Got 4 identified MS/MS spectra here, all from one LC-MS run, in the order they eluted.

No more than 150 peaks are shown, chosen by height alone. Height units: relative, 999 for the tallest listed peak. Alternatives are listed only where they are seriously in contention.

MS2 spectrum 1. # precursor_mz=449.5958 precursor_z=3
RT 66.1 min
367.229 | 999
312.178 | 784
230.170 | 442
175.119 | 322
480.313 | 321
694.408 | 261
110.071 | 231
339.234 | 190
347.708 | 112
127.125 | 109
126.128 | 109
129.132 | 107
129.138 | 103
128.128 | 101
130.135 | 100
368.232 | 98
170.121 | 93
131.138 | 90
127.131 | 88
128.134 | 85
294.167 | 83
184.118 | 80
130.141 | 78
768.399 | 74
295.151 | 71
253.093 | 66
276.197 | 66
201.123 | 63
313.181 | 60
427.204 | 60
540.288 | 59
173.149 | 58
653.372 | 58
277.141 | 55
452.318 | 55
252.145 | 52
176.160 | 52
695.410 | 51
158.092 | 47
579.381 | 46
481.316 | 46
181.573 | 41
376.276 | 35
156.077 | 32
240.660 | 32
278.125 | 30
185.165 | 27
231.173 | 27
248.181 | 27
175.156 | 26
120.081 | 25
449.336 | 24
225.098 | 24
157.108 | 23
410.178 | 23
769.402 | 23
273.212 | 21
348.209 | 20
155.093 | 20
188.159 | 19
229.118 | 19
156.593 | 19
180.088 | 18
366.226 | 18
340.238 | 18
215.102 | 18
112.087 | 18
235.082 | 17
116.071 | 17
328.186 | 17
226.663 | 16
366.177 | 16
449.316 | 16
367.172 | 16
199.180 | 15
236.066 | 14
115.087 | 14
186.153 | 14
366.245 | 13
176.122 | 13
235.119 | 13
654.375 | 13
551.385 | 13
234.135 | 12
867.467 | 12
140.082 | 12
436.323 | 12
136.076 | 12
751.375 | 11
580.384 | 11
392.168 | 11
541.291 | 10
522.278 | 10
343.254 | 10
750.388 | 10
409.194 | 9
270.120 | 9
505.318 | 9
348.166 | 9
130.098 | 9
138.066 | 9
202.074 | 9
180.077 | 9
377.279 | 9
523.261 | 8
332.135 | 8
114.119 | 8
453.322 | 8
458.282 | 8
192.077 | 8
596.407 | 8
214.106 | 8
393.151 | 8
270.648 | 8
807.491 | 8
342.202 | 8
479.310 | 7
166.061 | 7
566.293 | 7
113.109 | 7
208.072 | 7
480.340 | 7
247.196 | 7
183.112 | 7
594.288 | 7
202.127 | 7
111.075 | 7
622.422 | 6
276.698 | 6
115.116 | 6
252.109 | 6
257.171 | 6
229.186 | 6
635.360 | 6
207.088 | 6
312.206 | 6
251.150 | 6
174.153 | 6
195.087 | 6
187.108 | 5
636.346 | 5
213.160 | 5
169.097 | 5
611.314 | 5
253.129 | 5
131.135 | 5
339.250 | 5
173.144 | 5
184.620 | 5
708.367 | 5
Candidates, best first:
1. (tmt)-HLVDLLDHR (confident, 99%)
Molecular formula: C57[13C]4H100N17[15N]O16
Error: -1.0 ppm
Peaks accounted for:
- imm. H, 110.071
- imm. H 13C, 111.075
- imm. R-NH3, 112.087
- reporter ion, 126.128
- reporter ion, 127.125
- reporter ion, 127.131
- reporter ion, 128.128
- reporter ion, 128.134
- reporter ion, 129.132
- reporter ion, 129.138
- reporter ion, 130.135
- reporter ion, 130.141
- reporter ion, 131.135
- reporter ion, 131.138
- y2++, 156.593
- y1-H2O, 157.108
- y1-NH3, 158.092
- y1, 175.119
- y1 13C, 176.122
- b1++, 184.118
- b1++ 13C, 184.620
- internal LV-CO, 185.165
- internal VD-CO, 187.108
- internal DL-CO, 201.123
- internal DL-CO 13C, 202.127
- internal LV, 213.160
- y3++, 214.106
- internal VD, 215.102
- internal DH-CO, 225.098
- internal DL, 229.118
- whole tag, 230.170
- whole tag 13C, 231.173
- b2++, 240.660
- internal DH, 253.093
- y4++, 270.648
- y2-H2O, 294.167
- y2-NH3, 295.151
- y2, 312.178
- y2 13C, 313.181
- internal LVD, 328.186
- a1, 339.234
- a1 13C, 340.238
- internal DLL, 342.202
- b4++, 347.708
- b4++ 13C, 348.209
- internal LDH, 366.177
- b1, 367.229
- b1 13C, 368.232
- y3-H2O, 409.194
- y3-NH3, 410.178
- y3, 427.204
- a2, 452.318
- a2 13C, 453.322
- b2, 480.313
- b2 13C, 481.316
- y4-H2O, 522.278
- y4-NH3, 523.261
- y4, 540.288
- y4 13C, 541.291
- a3, 551.385
- b3, 579.381
- b3 13C, 580.384
- y5-H2O, 635.360
- y5-NH3, 636.346
- y5, 653.372
- y5 13C, 654.375
- b4, 694.408
- b4 13C, 695.410
- y6-H2O, 750.388
- y6-NH3, 751.375
- y6, 768.399
- y6 13C, 769.402
- b5, 807.491
- y7, 867.467

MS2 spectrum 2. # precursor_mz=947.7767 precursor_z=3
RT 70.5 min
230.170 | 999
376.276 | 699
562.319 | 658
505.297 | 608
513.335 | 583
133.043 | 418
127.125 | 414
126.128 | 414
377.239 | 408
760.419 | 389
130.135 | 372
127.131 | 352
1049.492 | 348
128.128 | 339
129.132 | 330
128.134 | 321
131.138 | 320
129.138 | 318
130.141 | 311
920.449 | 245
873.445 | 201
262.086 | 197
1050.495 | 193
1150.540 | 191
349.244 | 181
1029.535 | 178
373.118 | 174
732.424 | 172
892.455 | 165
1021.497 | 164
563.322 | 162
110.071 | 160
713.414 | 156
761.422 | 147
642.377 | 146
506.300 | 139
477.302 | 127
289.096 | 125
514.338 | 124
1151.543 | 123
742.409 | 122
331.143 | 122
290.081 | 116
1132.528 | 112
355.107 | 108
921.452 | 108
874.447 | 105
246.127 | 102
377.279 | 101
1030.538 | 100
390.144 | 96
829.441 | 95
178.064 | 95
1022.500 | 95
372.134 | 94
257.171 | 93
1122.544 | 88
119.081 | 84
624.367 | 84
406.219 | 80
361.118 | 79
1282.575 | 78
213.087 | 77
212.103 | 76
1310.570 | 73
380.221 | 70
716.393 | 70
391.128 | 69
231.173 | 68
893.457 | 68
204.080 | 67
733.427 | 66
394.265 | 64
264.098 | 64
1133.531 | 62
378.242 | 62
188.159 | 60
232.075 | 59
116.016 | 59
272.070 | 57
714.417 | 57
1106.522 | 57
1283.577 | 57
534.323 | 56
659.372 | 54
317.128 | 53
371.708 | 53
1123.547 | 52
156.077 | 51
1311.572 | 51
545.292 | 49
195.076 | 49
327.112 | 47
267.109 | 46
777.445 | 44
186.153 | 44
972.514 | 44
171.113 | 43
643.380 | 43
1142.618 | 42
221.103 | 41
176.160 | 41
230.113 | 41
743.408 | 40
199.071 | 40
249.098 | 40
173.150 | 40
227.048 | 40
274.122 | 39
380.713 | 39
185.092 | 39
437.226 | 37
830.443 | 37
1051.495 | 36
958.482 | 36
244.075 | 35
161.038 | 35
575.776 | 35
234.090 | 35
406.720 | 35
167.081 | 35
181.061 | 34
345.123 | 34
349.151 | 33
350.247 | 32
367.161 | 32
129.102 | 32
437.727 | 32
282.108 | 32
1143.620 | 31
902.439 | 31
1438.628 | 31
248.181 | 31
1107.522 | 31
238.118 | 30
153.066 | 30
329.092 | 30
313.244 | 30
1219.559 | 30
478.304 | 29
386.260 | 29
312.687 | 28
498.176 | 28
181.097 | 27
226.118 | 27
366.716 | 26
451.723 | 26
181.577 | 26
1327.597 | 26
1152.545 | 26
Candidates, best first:
1. (tmt)-FQGPTC(cam)ETC(cam)QTC(cam)LGVC(cam)AEHK(tmt) (confident, 99%)
Molecular formula: C112[13C]8H191N31[15N]2O38S4
Error: -1.3 ppm
Peaks accounted for:
- imm. H, 110.071
- reporter ion, 126.128
- reporter ion, 127.125
- reporter ion, 127.131
- reporter ion, 128.128
- reporter ion, 128.134
- reporter ion, 129.132
- reporter ion, 129.138
- reporter ion, 130.135
- reporter ion, 130.141
- reporter ion, 131.138
- imm. C(cam), 133.043
- internal LG, 171.113
- internal C(cam)A-CO, 204.080
- internal QT-H2O, 212.103
- internal QT, 230.113
- whole tag, 230.170
- whole tag 13C, 231.173
- internal C(cam)A, 232.075
- internal TC(cam)-CO, 234.090
- internal TC(cam)-H2O, 244.075
- internal C(cam)L-CO, 246.127
- internal EH-H2O, 249.098
- y2++, 257.171
- internal TC(cam), 262.086
- internal EH, 267.109
- internal C(cam)E-H2O, 272.070
- internal C(cam)L, 274.122
- internal C(cam)Q, 289.096
- internal C(cam)E, 290.081
- y3-H2O++, 312.687
- internal GVC(cam), 317.128
- internal C(cam)LG, 331.143
- a1, 349.244
- a1 13C, 350.247
- internal C(cam)AE, 361.118
- internal TC(cam)Q-H2O, 372.134
- internal TC(cam)E-H2O, 373.118
- y1, 376.276
- b1, 377.239
- y1 13C, 377.279
- b1 13C, 378.242
- internal TC(cam)Q, 390.144
- internal TC(cam)E, 391.128
- y5++, 437.226
- y5++ 13C, 437.727
- a2, 477.302
- a2 13C, 478.304
- internal C(cam)AEH, 498.176
- b2, 505.297
- b2 13C, 506.300
- y2, 513.335
- y2 13C, 514.338
- a3, 534.323
- b3-NH3, 545.292
- b3, 562.319
- b3 13C, 563.322
- y3-H2O, 624.367
- y3, 642.377
- y3 13C, 643.380
- b4, 659.372
- y4, 713.414
- y4 13C, 714.417
- a5, 732.424
- a5 13C, 733.427
- b5-H2O, 742.409
- b5-H2O 13C, 743.408
- b5, 760.419
- b5 13C, 761.422
- y5, 873.445
- y5 13C, 874.447
- a6, 892.455
- a6 13C, 893.457
- b6-H2O, 902.439
- b6, 920.449
- b6 13C, 921.452
- y6, 972.514
- a7, 1021.497
- a7 13C, 1022.500
- y7, 1029.535
- y7 13C, 1030.538
- b7, 1049.492
- b7 13C, 1050.495
- b7 13C2, 1051.495
- a8, 1122.544
- a8 13C, 1123.547
- b8-H2O, 1132.528
- b8-H2O 13C, 1133.531
- y8, 1142.618
- y8 13C, 1143.620
- b8, 1150.540
- b8 13C, 1151.543
- b8 13C2, 1152.545
- a9, 1282.575
- a9 13C, 1283.577
- b9, 1310.570
- b9 13C, 1311.572
- b10, 1438.628

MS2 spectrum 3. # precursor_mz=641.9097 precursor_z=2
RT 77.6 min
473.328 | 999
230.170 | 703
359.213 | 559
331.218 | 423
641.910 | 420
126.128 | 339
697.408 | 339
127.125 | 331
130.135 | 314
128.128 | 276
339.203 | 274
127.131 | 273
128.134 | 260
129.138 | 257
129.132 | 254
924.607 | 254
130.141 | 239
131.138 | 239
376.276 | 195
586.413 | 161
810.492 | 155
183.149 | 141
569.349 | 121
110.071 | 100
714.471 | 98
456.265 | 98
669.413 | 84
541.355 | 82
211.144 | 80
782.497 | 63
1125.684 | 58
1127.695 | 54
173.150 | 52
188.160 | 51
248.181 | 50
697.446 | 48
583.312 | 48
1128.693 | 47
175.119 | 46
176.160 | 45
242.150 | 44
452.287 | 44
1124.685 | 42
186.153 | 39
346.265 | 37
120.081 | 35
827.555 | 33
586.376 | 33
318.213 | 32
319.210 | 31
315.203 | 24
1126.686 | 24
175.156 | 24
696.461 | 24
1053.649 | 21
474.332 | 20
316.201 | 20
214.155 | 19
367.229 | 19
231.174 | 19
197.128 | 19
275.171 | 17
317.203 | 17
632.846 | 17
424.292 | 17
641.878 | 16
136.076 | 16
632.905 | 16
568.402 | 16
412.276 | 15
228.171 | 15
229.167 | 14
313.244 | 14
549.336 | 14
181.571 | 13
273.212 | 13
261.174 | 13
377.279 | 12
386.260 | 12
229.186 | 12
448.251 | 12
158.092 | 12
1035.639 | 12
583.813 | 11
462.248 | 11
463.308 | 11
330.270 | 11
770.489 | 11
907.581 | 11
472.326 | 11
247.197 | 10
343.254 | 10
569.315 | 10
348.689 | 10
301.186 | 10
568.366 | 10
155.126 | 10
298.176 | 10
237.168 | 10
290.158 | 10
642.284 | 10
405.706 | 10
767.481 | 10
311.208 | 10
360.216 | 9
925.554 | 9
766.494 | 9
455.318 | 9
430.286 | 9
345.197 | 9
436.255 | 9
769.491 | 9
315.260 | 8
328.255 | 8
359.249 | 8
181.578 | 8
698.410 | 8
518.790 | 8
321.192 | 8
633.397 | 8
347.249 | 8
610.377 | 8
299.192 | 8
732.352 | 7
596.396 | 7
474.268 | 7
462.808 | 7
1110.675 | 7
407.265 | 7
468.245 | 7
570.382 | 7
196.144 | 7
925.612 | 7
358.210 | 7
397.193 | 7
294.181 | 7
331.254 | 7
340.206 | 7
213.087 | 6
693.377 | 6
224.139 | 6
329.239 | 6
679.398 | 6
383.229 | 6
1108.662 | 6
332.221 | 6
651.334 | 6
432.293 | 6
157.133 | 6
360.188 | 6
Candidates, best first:
1. (tmt)-EPIQLPK(tmt) (confident, 99%)
Molecular formula: C54[13C]8H105N11[15N]2O15
Error: -1.1 ppm
Peaks accounted for:
- reporter ion, 126.128
- reporter ion, 127.125
- reporter ion, 127.131
- reporter ion, 128.128
- reporter ion, 128.134
- reporter ion, 129.132
- reporter ion, 129.138
- reporter ion, 130.135
- reporter ion, 130.141
- reporter ion, 131.138
- internal PI-CO, 183.149
- internal PI, 211.144
- internal IQ-CO, 214.155
- whole tag, 230.170
- whole tag 13C, 231.174
- internal IQ, 242.150
- a1, 331.218
- a1 13C, 332.221
- internal PIQ, 339.203
- internal PIQ 13C, 340.206
- b1, 359.213
- y1-NH3, 359.249
- b1 13C, 360.216
- y1, 376.276
- y1 13C, 377.279
- internal PIQL, 452.287
- y2-H2O, 455.318
- b2, 456.265
- y6++, 462.808
- y2, 473.328
- y2 13C, 474.332
- a3, 541.355
- internal PIQLP, 549.336
- y3-H2O, 568.402
- b3, 569.349
- y3, 586.413
- precursor-H2O++, 632.905
- precursor-NH3++, 633.397
- precursor++, 641.910
- a4, 669.413
- b4-H2O, 679.398
- y4-H2O, 696.461
- b4, 697.408
- y4-NH3, 697.446
- b4 13C, 698.410
- y4, 714.471
- a5, 782.497
- b5, 810.492
- y5, 827.555
- y6-NH3, 907.581
- y6, 924.607
- y6 13C, 925.612

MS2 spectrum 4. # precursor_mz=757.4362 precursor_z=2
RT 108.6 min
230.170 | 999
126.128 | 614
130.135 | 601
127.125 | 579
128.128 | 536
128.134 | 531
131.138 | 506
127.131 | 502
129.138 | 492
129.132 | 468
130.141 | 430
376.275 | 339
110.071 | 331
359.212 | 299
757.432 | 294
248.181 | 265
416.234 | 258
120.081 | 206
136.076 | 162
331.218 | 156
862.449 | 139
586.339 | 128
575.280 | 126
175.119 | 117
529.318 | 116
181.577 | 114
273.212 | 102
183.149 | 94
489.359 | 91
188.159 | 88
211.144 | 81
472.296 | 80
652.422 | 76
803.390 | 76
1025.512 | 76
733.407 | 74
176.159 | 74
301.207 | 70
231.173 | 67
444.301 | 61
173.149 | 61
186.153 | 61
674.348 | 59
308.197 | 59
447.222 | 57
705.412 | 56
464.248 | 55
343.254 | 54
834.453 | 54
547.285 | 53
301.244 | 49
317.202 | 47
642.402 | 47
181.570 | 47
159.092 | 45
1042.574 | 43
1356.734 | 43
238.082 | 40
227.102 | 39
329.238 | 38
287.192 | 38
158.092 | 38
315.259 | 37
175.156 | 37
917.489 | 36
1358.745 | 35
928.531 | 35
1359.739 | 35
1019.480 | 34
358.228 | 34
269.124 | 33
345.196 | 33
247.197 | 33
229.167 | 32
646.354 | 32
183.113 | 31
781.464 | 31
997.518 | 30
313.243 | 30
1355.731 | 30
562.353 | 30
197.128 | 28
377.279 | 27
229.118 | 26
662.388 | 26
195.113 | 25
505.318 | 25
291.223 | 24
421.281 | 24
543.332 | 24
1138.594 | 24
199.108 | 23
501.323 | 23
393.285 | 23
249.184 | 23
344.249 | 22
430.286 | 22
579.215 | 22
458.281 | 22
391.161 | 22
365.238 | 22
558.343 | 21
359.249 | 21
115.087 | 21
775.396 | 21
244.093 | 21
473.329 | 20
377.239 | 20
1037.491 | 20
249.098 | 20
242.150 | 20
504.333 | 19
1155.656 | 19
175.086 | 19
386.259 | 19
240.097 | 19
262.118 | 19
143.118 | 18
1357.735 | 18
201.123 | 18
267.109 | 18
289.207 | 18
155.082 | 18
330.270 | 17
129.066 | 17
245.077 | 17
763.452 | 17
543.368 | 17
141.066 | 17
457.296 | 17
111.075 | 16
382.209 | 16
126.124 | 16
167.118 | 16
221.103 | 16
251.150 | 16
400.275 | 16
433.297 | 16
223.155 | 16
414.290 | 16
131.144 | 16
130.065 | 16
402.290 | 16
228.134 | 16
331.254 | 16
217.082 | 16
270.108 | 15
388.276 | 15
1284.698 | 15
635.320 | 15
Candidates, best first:
1. (tmt)-EINFEYLK(tmt) (confident, 99%)
Molecular formula: C66[13C]8H114N12[15N]2O19
Error: -1.0 ppm
Peaks accounted for:
- imm. F, 120.081
- reporter ion, 126.124
- reporter ion, 126.128
- reporter ion, 127.125
- reporter ion, 127.131
- reporter ion, 128.128
- reporter ion, 128.134
- reporter ion, 129.132
- reporter ion, 129.138
- reporter ion, 130.135
- reporter ion, 130.141
- reporter ion, 131.138
- reporter ion, 131.144
- imm. Y, 136.076
- whole tag, 230.170
- whole tag 13C, 231.173
- a1, 331.218
- b1, 359.212
- y1-NH3, 359.249
- y1, 376.275
- y1 13C, 377.279
- internal NFE, 391.161
- a2, 444.301
- b2, 472.296
- y2, 489.359
- a3, 558.343
- b3, 586.339
- y3, 652.422
- a4, 705.412
- b4, 733.407
- precursor++, 757.432
- y4-H2O, 763.452
- y4, 781.464
- a5, 834.453
- b5, 862.449
- y5, 928.531
- a6, 997.518
- b6, 1025.512
- y6, 1042.574
- b7, 1138.594
- y7, 1155.656

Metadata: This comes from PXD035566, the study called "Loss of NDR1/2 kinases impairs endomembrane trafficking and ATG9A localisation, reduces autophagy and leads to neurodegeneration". Species of origin: Mus musculus. Hippocampus lysis, trypsin digestion, TMT 10-plex labelling, pooling, C18 cleanup, sequential TiO2/Fe-NTA phosphoenrichment (flow-through for total proteome), high-pH reversed-phase fractionation; DDA on Orbitrap Eclipse with HCD MS2 or SPS MS3. Conditions of this sample: strain: C57BL/6J background; material: hippocampus; time: postnatal day 20; extract: total proteome (phospho-enrichment flow-through), high-pH reversed-phase fraction; tmt mix: 5 control and 5 Ndr1/2 double knockout hippocampi; fraction: high-pH fraction 4. The digestion used trypsin. Run on Orbitrap Eclipse, fragmented with HCD.